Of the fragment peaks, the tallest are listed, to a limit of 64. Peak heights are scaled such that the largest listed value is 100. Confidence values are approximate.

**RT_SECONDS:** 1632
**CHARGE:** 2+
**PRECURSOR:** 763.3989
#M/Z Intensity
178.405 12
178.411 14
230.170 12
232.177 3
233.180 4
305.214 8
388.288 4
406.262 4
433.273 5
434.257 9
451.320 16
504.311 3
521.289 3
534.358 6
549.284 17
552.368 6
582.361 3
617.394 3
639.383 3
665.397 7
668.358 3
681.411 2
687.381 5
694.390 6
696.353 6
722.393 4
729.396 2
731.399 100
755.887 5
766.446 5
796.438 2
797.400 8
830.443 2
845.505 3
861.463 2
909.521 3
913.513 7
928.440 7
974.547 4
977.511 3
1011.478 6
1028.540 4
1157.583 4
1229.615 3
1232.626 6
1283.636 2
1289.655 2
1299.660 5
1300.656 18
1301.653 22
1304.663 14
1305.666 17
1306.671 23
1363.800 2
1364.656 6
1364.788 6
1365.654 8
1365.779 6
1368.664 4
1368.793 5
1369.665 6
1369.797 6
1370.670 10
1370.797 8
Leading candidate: [TMTpro]-EDFTM[Oxidation]MK[TMTpro] (0.55) / [TMTpro]-EDFTMM[Oxidation]K[TMTpro] (0.30)
The site of the modification is ambiguous.
Protein's organism: Homo sapiens
Measured neutral mass: 1524.783 Da
Annotation, assuming the first: 731.399 (prec-CH4SO²⁺), 549.284 (b2), 451.320 (y1), 434.257 (b1), 797.400 (b4), 305.214 (tag ion), 913.513 (y5-CH4SO), 665.397 (y3-CH4SO), 1011.478 (b6-CH4SO), 696.353 (b3), 766.446 (y4-CH4SO), 1028.540 (y6-CH4SO), 406.262 (a1), 521.289 (a2), 977.511 (y5), 668.358 (a3), 582.361 (y2), 830.443 (y4), 729.396 (y3)

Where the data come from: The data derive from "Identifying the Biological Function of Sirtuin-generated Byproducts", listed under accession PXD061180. Sample species: Homo sapiens. Conditions of this sample: strain: HCT116; material: cell lysate; extract: soluble fraction after 48-58 °C heat gradient; multiplexed treatments: water control, O-acetyl-ADP-ribose, ADP-ribose, nicotinamide, NAD, AMP (1 mM each). Digestion of the proteins employed trypsin. Peptides were fragmented with HCD and the spectra were recorded on Orbitrap Fusion Lumos.